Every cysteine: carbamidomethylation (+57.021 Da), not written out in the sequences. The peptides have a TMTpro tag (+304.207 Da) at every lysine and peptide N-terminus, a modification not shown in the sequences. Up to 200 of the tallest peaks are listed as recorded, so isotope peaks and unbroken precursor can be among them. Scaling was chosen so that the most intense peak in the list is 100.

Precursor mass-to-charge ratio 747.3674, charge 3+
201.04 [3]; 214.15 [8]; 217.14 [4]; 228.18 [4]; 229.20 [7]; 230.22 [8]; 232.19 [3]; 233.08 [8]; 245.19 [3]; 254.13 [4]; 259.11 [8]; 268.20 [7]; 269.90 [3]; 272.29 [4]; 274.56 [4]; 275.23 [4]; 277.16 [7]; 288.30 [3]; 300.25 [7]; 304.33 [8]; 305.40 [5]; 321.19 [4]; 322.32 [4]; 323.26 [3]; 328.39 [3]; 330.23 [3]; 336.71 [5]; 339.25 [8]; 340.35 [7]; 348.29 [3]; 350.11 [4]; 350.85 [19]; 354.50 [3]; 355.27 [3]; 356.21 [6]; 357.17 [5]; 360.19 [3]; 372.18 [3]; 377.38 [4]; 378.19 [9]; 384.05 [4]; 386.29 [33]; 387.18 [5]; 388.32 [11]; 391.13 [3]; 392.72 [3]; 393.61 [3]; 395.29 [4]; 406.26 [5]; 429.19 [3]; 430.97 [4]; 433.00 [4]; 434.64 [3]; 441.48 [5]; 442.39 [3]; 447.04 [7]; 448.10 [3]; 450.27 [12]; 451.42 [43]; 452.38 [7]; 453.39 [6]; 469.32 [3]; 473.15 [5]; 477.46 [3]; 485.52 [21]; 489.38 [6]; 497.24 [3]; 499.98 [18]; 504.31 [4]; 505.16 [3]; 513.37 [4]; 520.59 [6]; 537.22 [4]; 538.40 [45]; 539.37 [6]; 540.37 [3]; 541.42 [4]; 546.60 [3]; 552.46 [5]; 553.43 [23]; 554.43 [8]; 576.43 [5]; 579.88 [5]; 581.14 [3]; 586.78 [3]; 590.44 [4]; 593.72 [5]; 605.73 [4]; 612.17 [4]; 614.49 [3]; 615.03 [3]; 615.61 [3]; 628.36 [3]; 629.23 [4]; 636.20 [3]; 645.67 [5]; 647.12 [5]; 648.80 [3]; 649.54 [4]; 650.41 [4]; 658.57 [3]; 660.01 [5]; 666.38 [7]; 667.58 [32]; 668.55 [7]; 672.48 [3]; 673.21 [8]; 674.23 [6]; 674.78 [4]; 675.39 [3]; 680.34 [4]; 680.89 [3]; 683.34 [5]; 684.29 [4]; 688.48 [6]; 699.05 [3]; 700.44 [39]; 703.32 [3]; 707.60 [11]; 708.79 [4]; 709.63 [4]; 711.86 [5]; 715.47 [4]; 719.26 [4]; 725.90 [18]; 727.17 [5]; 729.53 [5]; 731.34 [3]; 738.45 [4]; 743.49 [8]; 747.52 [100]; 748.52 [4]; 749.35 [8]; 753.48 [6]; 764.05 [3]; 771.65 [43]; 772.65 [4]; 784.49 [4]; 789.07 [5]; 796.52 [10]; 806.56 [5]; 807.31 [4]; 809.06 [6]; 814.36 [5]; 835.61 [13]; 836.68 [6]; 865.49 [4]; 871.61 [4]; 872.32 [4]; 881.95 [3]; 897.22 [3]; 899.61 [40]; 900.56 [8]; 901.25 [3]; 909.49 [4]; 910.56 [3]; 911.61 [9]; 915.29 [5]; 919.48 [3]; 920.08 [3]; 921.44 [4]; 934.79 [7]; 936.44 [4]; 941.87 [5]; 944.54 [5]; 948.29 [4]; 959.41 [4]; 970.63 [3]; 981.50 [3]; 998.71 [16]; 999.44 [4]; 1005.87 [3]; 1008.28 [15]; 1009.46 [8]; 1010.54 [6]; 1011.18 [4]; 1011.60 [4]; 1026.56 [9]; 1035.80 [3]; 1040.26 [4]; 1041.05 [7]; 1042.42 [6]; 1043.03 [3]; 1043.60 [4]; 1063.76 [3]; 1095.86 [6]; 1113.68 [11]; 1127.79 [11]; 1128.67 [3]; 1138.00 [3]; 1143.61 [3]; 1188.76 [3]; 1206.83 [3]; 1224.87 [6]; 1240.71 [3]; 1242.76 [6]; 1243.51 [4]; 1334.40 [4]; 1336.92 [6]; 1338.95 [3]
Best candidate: TM(+15.99)FAQVESDDEESK
Chance of being right: 0.99
Mods: oxidation on M2
Elemental formula: C82[13C]14H152N18[15N]4O36S
Calculated mass: 2239.0811 Da
From protein: WD repeat-containing protein 70 (Wdr70, Q3TWF6)
Protein positions: 634-647
Taxon: Mus musculus
Measured neutral mass: 2239.080 Da
Order taken from the database: T1-M2
Identified fragments: y2+ at 538.40; y1+ at 451.42; b5+ at 899.61; b3+ at 700.44; b4++ at 386.29; y3+ at 667.58; b2+ at 553.43; b3++ at 350.85; b6++ at 499.98; b6+ at 998.71; y7+ at 1113.68; b7+ at 1127.79; y4+ at 796.52; y6+ at 1026.56; y5+ at 911.61; b5+ isotope at 900.56; b2+ isotope at 554.43; y1+ isotope at 452.38; y3+ isotope at 668.55; y8+ at 1242.76; y2+ isotope at 539.37; b4-H2O+ at 753.48; y3-H2O+ at 649.54; a3+ at 672.48; b7+ isotope at 1128.67

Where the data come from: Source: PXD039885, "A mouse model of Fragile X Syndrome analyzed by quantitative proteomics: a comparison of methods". The sample was prepared from Mus musculus. Cryopulverized cerebellum lysed by sonication, DTT/CAA, SP3 cleanup and on-bead Trypsin/LysC digestion; TMTpro labeling and high pH reverse phase fractionation; EASY-nLC 1200, 50 cm EASY-Spray column, Orbitrap Eclipse with MS2, SPS-MS3 or RTS-MS3 acquisition. Proteins were subjected to digestion with trypsin. MS/MS on Orbitrap Eclipse, fragmentation by HCD. Fragment m/z values are accurate only to about 0.5.